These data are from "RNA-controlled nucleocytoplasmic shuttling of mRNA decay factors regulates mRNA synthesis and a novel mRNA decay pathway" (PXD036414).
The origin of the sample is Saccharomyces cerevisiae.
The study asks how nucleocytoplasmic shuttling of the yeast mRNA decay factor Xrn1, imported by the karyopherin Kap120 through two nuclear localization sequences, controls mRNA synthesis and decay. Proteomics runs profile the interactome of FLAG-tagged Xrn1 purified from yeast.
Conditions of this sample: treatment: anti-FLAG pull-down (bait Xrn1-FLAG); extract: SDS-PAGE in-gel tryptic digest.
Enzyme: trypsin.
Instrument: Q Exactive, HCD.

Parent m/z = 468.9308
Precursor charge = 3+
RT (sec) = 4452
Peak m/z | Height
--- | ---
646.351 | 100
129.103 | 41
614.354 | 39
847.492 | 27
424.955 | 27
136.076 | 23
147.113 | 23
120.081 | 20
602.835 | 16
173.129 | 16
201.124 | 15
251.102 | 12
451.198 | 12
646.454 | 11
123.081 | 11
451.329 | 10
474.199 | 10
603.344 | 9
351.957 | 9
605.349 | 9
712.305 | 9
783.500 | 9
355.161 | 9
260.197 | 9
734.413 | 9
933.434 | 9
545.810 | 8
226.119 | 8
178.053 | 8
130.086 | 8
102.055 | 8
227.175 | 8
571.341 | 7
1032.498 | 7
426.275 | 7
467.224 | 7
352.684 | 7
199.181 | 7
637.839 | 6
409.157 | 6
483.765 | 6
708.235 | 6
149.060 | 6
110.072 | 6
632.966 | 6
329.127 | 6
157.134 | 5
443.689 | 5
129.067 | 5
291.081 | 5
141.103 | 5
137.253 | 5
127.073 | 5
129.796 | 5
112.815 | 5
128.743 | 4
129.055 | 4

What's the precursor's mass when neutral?
The neutral mass is 1403.771 Da, from (m/z − 1.00728) × 3.

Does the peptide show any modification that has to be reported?
Yes, the peptide has oxidation on M9.

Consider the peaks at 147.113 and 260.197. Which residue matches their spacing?
Peak-to-peak difference 113.084; matches leucine or isoleucine (L/I), residue mass 113.084.

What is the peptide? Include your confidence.
ISNDKLEVM[+15.9949]VIK
Certainty: very strong
Next best: none

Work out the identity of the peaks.
646.351 (y11^2); 129.103 (y1-H2O); 614.354 (y11-CH4SO^2); 847.492 (y7); 147.113 (y1); 602.835 (y10^2); 173.129 (a2); 201.124 (b2); 783.500 (y7-CH4SO); 260.197 (y2); 734.413 (y6); 545.810 (y9^2); 130.086 (y1-NH3); 102.055 (immonium E); 637.839 (y11-NH3^2)

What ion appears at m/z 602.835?
The ion observed at m/z 602.835 is y10^2. It represents the last 10 residues (NDKLEVMVIK), charge 2+.

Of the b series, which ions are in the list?
b2.